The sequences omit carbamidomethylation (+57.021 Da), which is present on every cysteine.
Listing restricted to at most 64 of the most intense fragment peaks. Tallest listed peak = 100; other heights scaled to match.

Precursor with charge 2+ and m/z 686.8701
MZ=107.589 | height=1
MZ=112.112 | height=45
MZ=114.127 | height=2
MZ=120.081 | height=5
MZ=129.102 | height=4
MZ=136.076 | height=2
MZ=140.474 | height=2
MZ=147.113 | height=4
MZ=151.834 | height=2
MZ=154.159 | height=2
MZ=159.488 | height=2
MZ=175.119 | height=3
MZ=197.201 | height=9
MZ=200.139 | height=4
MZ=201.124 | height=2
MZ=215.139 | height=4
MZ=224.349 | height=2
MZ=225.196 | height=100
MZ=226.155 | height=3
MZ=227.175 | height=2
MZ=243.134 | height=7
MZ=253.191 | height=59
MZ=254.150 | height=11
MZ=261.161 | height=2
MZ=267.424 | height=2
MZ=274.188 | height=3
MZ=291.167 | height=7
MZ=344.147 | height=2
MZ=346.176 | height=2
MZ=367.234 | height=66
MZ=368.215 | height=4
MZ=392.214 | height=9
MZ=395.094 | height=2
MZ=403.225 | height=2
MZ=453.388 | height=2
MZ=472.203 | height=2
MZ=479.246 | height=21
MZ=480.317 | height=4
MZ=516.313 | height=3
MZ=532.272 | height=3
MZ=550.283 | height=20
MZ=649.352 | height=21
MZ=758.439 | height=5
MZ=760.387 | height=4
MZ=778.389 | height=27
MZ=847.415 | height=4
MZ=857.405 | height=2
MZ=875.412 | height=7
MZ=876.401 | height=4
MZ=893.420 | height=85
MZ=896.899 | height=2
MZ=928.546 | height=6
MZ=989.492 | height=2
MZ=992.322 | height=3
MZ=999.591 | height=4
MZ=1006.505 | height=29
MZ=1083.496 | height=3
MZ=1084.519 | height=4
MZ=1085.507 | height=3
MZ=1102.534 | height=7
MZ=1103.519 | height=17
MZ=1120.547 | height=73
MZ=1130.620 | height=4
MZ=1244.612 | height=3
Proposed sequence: (+26)-ILNLDEVASTGSK
Posterior probability: 0.75
Measured neutral mass: 1371.726 Da
Ions assigned:
147.113,y1
291.167,y3
392.214,y4
479.246,y5
550.283,y6
649.352,y7
778.389,y8
893.420,y9
1006.505,y10
1120.547,y11
253.191,b2
367.234,b3
480.317,b4
129.102,y1-H2O
532.272,y6-H2O
760.387,y8-H2O
875.412,y9-H2O
876.401,y9-NH3
1102.534,y11-H2O
1103.519,y11-NH3
112.112,a1
225.196,a2
344.147,internal-DEV
472.203,internal-NLDE

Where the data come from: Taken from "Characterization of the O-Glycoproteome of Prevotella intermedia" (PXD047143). The sample is from Prevotella intermedia ATCC 25611 = DSM 20706. Sample conditions: strain: ATCC 25611. Proteins were digested with trypsin. Data acquired on Orbitrap Fusion Lumos.